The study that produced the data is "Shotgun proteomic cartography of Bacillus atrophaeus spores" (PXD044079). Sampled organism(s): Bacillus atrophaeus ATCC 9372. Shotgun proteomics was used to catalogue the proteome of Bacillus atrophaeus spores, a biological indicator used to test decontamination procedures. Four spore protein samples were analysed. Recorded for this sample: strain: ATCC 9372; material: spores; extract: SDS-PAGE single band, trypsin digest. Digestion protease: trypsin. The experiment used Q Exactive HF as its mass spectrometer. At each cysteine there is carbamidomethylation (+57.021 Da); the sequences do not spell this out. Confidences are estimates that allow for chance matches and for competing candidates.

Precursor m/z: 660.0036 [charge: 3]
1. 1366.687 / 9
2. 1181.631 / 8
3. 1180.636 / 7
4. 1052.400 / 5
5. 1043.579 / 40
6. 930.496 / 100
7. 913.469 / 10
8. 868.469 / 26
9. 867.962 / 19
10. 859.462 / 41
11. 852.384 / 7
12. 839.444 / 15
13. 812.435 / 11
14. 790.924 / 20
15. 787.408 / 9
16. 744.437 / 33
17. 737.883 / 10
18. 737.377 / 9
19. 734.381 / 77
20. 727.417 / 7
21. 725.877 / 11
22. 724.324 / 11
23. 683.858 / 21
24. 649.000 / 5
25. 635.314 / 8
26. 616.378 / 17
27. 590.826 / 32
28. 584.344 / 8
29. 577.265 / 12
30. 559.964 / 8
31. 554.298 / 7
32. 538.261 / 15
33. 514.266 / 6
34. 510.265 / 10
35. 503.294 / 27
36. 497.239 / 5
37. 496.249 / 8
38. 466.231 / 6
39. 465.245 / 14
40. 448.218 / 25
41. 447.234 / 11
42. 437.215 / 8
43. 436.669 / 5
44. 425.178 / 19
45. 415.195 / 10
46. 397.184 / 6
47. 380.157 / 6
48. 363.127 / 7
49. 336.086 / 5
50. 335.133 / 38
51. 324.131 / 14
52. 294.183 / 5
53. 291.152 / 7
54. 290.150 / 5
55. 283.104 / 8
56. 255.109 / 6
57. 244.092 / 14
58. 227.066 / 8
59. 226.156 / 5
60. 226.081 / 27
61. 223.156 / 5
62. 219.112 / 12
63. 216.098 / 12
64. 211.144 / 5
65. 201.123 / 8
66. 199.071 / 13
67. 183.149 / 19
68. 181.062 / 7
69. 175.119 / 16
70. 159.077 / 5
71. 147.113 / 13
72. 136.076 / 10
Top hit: ENGPITGEHIADQLNLTR
Confidence: firm
Theoretical neutral mass: 1976.9916 Da
Share of listed intensity explained: 63%
Bond coverage: 13 of 17
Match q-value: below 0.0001
From protein: Negative regulator of gluconeogenesis (BATR1942_10930, A0ABM5LYV5)
Order not shown by the fragments: E1-N2, G7-E8, N15-T17
Explained peaks: 159.08 -> internal-TG, 175.12 -> y1, 183.15 -> internal-PI-CO, 211.14 -> internal-PI, 216.10 -> a2, 226.08 -> b2-H2O, 227.07 -> b2-NH3, 244.09 -> b2, 283.10 -> b3-H2O, 324.13 -> internal-GEH, 380.16 -> b4-H2O, 425.18 -> internal-TGEH, 437.22 -> internal-GEHI, 503.29 -> y4, 590.83 -> y10^2, 616.38 -> y5, 635.31 -> internal-PITGEH, 683.86 -> y12^2, 727.42 -> y6-NH3, 734.38 -> y13^2, 744.44 -> y6, 790.92 -> y14^2, 839.44 -> y15^2, 859.46 -> y7, 867.96 -> y16^2, 868.47 -> y16^2 M+1, 913.47 -> y8-NH3, 930.50 -> y8, 1043.58 -> y9, 1180.64 -> y10, 1181.63 -> y10 M+1